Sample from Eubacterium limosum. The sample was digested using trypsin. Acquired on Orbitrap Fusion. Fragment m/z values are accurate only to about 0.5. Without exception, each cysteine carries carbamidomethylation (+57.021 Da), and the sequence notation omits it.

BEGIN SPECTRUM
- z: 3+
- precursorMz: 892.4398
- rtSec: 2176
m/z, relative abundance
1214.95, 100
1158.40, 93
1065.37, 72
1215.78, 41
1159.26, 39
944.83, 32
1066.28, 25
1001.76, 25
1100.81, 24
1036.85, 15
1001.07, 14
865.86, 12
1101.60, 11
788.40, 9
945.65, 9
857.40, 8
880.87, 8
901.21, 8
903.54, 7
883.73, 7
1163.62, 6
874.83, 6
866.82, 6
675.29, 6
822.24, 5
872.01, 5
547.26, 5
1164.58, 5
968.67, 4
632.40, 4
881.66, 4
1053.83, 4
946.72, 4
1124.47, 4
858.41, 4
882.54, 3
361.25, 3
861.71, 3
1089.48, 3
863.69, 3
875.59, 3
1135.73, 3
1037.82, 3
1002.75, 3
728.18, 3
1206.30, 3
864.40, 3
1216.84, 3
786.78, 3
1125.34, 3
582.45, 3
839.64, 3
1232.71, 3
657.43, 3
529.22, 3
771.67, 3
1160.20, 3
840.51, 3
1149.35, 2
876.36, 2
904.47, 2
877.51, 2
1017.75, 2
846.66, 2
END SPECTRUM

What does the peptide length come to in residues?
Its length is 25 residues.

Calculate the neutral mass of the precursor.
2674.298 Da, i.e. (m/z − 1.00728) × 3.

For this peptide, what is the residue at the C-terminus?
Lysine [K].

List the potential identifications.
SCIDAGAISASTSYKPLWDAFSSIK
Conf.: near certain

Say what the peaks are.
b3+ at 361.25, b5-H2O+ at 529.22, b5+ at 547.26, b7+ at 675.29, b8+ at 788.40, b9-H2O+ at 857.40, b9-H2O+ iso1 at 858.41, y15++ at 865.86, y16++ at 901.21, y17++ at 944.83, y18++ at 1001.07, y19++ at 1036.85, y20++ at 1065.37, y21++ at 1100.81, y22++ at 1158.40, y10+ at 1163.62, y10+ iso1 at 1164.58, y23++ at 1214.95

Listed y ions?
y10, y15, y16, y17, y18, y19, y20, y21, y22 and y23.

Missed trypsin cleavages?
Zero.

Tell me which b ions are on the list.
b3, b5, b7 and b8.